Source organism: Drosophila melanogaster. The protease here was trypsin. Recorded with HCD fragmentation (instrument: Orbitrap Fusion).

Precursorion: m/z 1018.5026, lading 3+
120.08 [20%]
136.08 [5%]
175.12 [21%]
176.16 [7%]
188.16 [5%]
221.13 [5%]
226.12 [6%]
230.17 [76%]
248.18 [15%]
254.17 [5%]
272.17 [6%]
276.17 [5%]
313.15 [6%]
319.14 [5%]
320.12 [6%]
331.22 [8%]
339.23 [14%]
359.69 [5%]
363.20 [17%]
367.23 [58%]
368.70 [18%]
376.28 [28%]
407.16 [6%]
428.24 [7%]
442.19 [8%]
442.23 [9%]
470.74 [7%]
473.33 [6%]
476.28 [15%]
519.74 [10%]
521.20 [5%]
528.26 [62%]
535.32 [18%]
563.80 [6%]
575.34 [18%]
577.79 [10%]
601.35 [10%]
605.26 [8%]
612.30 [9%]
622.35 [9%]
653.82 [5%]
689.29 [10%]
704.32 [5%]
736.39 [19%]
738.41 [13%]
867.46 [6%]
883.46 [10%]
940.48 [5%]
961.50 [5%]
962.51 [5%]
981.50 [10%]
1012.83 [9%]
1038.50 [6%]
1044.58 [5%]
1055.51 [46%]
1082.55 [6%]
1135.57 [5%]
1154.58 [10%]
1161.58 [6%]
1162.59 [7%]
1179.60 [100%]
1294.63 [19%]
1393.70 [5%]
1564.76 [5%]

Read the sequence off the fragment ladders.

From precursor m/z 1018.5026 and charge 3+, the neutral mass comes to 3052.486 Da.

y series (read from the C-terminus; start 19.018, water plus a proton):
y1 175.12: +156.10 = R
y2 276.17: +101.05 = T
y3 363.20: +87.03 = S
y4 476.28: +113.08 = L/I
y6 738.41: +262.13 = possibly V + Y (order not shown)
y7 867.46: +129.05 = E
y8 981.50: +114.04 = N
y9 1082.55: +101.05 = T
y10 1179.60: +97.05 = P
y11 1294.63: +115.03 = D
y12 1393.70: +99.07 = V
y14 1564.76: +171.06 = possibly G + N (order not shown)
MH+ exceeds the last y ion by 1488.73, corresponding to a stretch of undetermined residues

The b series is read from the N-terminus and starts from a proton (1.007):
b1 367.23: +366.22 = H with the terminal +229.16
b3 535.32: +168.09 = possibly A + P (order not shown)
b4 622.35: +87.03 = S
b5 736.39: +114.04 = N
b6 883.46: +147.07 = F
b7 940.48: +57.02 = G
b8 1055.51: +115.03 = D
b9 1154.58: +99.07 = V

Across the two ladders, b 1154.58 to the complement of y 1564.76: 335.16 = a stretch of undetermined residues

These singly charged ions give only part of the sequence: (tmt)-H[168.09]SNFGDV[335.16][171.06]VDPTNE[262.13]LSTR. Mass does not tell L from I, so L stands for either.

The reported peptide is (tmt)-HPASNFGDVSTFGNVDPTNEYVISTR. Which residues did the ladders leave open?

Gap 168.09 -> PA (168.090)
Gap 335.16 -> STF (335.148)
Gap 171.06 -> GN (171.064)
Gap 262.13 -> YV (262.132)
Calculated mass 3052.473 Da; observed 3052.486 Da.

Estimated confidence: high, 99%
Peaks accounted for: 120.08 imm F, 136.08 imm Y, 175.12 y1, 230.17 cleaved tag, 276.17 y2, 313.15 internal PTN, 319.14 internal NFG, 320.12 internal FGD, 339.23 a1, 359.69 b5-H2O++, 363.20 y3, 367.23 b1, 368.70 b5++, 407.16 internal NEY, 442.19 internal PTNE, 442.23 b6++, 470.74 b7++, 476.28 y4, 519.74 b8-NH3++, 528.26 b8++, 535.32 b3, 577.79 b9++, 605.26 internal PTNEY, 612.30 b10-H2O++, 622.35 b4, 704.32 internal PTNEYV, 736.39 b5, 738.41 y6, 867.46 y7, 883.46 b6, 940.48 b7, 981.50 y8, 1055.51 b8, 1082.55 y9, 1154.58 b9, 1161.58 y10-H2O, 1162.59 y10-H2O M+1, 1179.60 y10, 1294.63 y11, 1393.70 y12, 1564.76 y14